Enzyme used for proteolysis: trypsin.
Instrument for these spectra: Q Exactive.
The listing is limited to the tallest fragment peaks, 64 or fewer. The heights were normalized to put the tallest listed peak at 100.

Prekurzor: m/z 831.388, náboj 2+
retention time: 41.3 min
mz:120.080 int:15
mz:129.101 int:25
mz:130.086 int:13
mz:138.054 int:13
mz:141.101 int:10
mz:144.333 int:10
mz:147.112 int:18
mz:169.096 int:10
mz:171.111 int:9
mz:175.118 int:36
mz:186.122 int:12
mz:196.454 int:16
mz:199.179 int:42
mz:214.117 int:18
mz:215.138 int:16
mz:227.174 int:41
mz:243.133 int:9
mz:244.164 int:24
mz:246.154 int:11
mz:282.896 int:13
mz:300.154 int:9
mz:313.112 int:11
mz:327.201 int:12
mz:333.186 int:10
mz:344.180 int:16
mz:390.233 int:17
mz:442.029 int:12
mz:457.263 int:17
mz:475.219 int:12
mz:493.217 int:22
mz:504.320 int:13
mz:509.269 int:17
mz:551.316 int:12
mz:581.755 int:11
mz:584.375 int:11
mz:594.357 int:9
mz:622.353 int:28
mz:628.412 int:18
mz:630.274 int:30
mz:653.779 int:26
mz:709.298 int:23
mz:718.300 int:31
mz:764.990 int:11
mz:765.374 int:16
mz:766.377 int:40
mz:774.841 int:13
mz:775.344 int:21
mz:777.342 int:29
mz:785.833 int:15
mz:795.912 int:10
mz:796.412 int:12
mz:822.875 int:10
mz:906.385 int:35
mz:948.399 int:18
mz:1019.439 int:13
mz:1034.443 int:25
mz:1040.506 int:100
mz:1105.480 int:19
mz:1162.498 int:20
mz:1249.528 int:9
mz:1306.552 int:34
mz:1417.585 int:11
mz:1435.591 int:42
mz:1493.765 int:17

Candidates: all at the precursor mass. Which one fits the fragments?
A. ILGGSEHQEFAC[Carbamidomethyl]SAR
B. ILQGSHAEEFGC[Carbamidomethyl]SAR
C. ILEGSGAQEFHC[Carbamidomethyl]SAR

(C)
Series b and y, matched ions: 9 for A, 8 for B and 18 for C.

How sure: 99%
What each peak is:
a2	199.179
y13	1435.591
b2	227.174
y1	175.118
y7	906.385
y12	1306.552
y13^2+	718.300
y5	630.274
y6	777.342
y12^2+	653.779
y8	1034.443
y13-18^2+	709.298
y4	493.217
y14^2+ M+1	775.344
y10	1162.498
y9	1105.480
int. LE-28	215.138
imm(F)	120.080
y14^2+	774.841
y2	246.154
y10^2+	581.755
y13-18	1417.585
p-17^2+	822.875
y3	333.186
int. LEG	300.154
y11	1249.528
int. LE	243.133